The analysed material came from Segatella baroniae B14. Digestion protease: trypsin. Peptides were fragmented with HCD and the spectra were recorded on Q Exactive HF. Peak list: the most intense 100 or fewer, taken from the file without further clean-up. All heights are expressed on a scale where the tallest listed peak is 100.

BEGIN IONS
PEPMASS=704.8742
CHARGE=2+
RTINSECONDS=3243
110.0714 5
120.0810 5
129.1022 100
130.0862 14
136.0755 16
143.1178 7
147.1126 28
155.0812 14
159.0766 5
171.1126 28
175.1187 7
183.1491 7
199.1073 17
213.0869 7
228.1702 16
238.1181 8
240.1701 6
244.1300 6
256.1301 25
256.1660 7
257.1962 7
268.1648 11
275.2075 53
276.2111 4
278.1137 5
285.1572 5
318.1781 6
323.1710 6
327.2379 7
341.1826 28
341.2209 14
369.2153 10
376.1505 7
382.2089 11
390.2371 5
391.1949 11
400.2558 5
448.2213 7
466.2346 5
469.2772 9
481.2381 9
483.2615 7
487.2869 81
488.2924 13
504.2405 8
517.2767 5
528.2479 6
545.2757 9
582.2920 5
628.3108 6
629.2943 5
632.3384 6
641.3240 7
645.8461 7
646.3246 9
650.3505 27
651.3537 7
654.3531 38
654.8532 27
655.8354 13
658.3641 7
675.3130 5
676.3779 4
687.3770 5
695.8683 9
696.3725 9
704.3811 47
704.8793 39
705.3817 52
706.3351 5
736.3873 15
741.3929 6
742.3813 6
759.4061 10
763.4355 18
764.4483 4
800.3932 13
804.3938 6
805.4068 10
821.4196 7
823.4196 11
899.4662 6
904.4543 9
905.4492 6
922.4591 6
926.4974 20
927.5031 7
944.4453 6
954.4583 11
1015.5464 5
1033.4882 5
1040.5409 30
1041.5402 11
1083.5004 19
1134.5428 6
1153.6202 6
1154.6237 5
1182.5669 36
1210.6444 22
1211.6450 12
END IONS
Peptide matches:
* TPGLNYLYPDKK (very high, 99%)
Mods: none
Calculated monoisotopic mass: 1407.7398 Da
Mass error: -4.2 ppm
Bond coverage: 11 of 11
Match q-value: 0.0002
From protein: Putative outer membrane receptor (PBR_0299, D8E075)
Location: 545-556
Precursor neutral mass: 1407.734 Da
Order not shown by the fragments: none
Peak annotations: y1+ at 147.11 | y2+ at 275.21 | y3+ at 390.24 | y4+ at 487.29 | y5+ at 650.35 | y6+ at 763.44 | y7+ at 926.50 | y8+ at 1040.54 | y9+ at 1153.62 | y10+ at 1210.64 | y11++ at 654.35 | b2+ at 199.11 | b3+ at 256.13 | b4+ at 369.22 | b5+ at 483.26 | b6+ at 646.32 | b7+ at 759.41 | b8+ at 922.46 | b10+ at 1134.54 | y1-H2O+ at 129.10 | y1-NH3+ at 130.09 | y2-H2O+ at 257.20 | y4-H2O+ at 469.28 | y5-H2O+ at 632.34 | y11-NH3++ at 645.85 | b3-H2O+ at 238.12 | b5-NH3+ at 466.23 | b6-H2O+ at 628.31 | b6-NH3+ at 629.29 | b7-H2O+ at 741.39 | b7-NH3+ at 742.38 | b8-H2O+ at 904.45 | a2+ at 171.11 | a4+ at 341.22 | precursor-H2O++ at 695.87 | precursor-NH3++ at 696.37 | precursor++ at 704.88 | int PG at 155.08 | int PD at 213.09 | int DK at 244.13 | int PGL at 268.16 | int NY at 278.11 | int GLN at 285.16 | int PDK at 341.18 | int YPD at 376.15 | int PGLN at 382.21 | int LNY at 391.19 | int GLNY at 448.22 | int PGLNY at 545.28 | Y immonium at 136.08 | y2+ isotope at 276.21 | y4+ isotope at 488.29 | y5+ isotope at 651.35 | y11++ isotope at 654.85 | precursor++ isotope at 705.38 | y7+ isotope at 927.50 | y8+ isotope at 1041.54 | y9+ isotope at 1154.62 | y10+ isotope at 1211.65